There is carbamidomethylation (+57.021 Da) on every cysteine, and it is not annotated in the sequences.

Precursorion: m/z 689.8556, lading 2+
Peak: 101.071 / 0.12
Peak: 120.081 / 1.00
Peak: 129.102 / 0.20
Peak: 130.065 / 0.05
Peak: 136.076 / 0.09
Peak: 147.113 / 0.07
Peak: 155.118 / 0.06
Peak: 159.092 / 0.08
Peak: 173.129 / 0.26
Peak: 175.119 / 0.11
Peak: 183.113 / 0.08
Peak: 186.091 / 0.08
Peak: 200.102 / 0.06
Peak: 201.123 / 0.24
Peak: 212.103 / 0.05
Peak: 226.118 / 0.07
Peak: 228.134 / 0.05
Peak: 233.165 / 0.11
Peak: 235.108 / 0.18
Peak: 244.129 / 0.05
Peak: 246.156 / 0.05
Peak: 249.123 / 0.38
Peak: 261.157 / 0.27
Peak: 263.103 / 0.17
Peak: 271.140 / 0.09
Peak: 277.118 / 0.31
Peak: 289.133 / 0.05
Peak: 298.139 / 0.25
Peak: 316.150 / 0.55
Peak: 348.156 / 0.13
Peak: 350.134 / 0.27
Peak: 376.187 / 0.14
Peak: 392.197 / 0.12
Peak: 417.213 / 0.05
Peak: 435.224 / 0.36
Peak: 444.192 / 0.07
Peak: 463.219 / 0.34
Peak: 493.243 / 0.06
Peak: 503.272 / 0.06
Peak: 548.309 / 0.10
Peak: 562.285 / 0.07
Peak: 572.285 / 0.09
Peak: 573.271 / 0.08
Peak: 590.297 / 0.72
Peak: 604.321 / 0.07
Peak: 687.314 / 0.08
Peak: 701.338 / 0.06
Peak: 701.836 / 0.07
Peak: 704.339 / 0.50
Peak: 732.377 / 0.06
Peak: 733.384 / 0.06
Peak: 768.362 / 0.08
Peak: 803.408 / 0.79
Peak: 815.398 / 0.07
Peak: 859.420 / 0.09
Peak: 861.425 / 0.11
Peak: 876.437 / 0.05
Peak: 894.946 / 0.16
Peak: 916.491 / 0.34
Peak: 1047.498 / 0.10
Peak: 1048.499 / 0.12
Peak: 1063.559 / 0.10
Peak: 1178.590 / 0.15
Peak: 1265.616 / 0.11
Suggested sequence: LSDFIVNPTMNK [firm]
PTMs: none; Explained intensity: 70%; Bond coverage: 11 of 11
Matched peaks: y1 (147.113), y2 (261.157), y3 (392.197), y4 (493.243), y5 (590.297), y6 (704.339), y7 (803.408), y8 (916.491), y9 (1063.559), y10 (1178.590), y11 (1265.616), b2 (201.123), b3 (316.150), b4 (463.219), y1-18 (129.102), y2-17 (244.129), y5-18 (572.285), y5-17 (573.271), y6-17 (687.314), b2-18 (183.113), b3-18 (298.139), a2 (173.129), a4 (435.224), int(NP) (212.103), int(DF-28) (235.108), int(DF) (263.103), int(SDF) (350.134), int(DFI) (376.187), int(NPTM) (444.192), F immonium (120.081)

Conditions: The biological material was derived from Nematostella vectensis. The proteins underwent trypsin digestion. Acquisition: HCD on Q Exactive.